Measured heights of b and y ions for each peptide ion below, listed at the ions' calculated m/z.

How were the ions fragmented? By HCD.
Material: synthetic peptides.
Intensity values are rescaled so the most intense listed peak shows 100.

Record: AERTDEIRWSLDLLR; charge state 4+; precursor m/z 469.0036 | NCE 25
622.805 100 = b10 2+
516.314 73 = y4
401.287 39 = y3
288.203 37 = y2
736.860 28 = b12 2+
679.347 26 = b11 2+
601.323 24 = y14 3+
558.309 16 = y13 3+
586.351 10 = y9 2+
415.539 9 = b10 3+
201.147 7 = y3 2+
175.119 7 = y1
529.809 7 = y8 2+
258.661 7 = y4 2+
491.576 6 = b12 3+
702.305 5 = b6
486.249 5 = b8 2+
650.872 5 = y10 2+
287.135 5 = b5 2+
351.656 4 = b6 2+
579.289 4 = b9 2+
573.263 4 = b5
629.398 3 = y5
201.087 2 = b2
315.203 2 = y5 2+
793.402 2 = b13 2+
708.386 1 = y11 2+
386.528 1 = b9 3+
408.198 1 = b7 2+
357.188 1 = b3
458.236 1 = b4
229.622 1 = b4 2+
144.605 1 = y2 2+
453.233 1 = b11 3+
179.098 1 = b3 2+
324.502 1 = b8 3+
716.430 1 = y6
758.910 1 = y12 2+
451.758 1 = y7 2+

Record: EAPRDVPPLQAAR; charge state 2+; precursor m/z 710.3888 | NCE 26
645.867 100 = y12 2+
752.441 25 = y7
851.510 17 = y8
569.268 17 = b5
175.119 16 = y1
610.349 14 = y11 2+
1245.659 13 = b12
668.336 10 = b6
966.537 9 = y9
454.241 6 = b4
975.526 5 = b9
552.296 4 = b10 2+

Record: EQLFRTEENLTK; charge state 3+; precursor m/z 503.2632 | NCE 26
625.841 100 = y10 2+
569.299 99 = y9 2+
495.764 50 = y8 2+
604.330 11 = y5
248.160 6 = y2
258.108 5 = b2
475.287 5 = y4
834.420 4 = y7
689.870 4 = y11 2+
147.113 4 = y1
733.373 3 = y6
361.245 1 = y3
417.714 1 = y7 2+
371.193 1 = b3
388.208 1 = b6 2+

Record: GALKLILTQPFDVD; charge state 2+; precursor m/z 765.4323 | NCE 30
592.261 100 = y5
938.603 65 = b9
596.413 56 = b6
709.497 45 = b7
483.329 27 = b5
810.545 24 = b8
233.113 17 = y2
720.320 9 = y6
242.150 5 = b3
370.245 4 = b4
134.045 3 = y1